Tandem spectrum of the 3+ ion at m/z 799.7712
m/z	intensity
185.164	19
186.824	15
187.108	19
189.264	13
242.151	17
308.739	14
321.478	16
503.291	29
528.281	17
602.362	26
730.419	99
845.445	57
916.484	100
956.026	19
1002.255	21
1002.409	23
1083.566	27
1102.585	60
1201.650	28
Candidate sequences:
- GALSQALVDEVIVSVADGAVTVQR (fairly high)
Modified residues: none
Theoretical neutral mass: 2396.2911 Da
Matched intensity: 77%
Bonds covered: 10 of 23
Protein: Large ribosomal subunit protein uL6 (rplF, Q8KAI6)
Species: Chlorobaculum tepidum
Measured neutral mass: 2396.292 Da
Peak annotations:
m/z 187.108: int VS
m/z 242.151: b3
m/z 503.291: y4
m/z 528.281: b6
m/z 602.362: y5
m/z 730.419: y7
m/z 845.445: y8
m/z 916.484: y9
m/z 1083.566: b11
m/z 1102.585: y11
m/z 1201.650: y12

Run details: Taxonomy: Chlorobaculum tepidum TLS. Sample conditions: material: whole cell lysate; time: 20 hours post incubation. Enzyme used for proteolysis: trypsin. Which fragmentation method? HCD.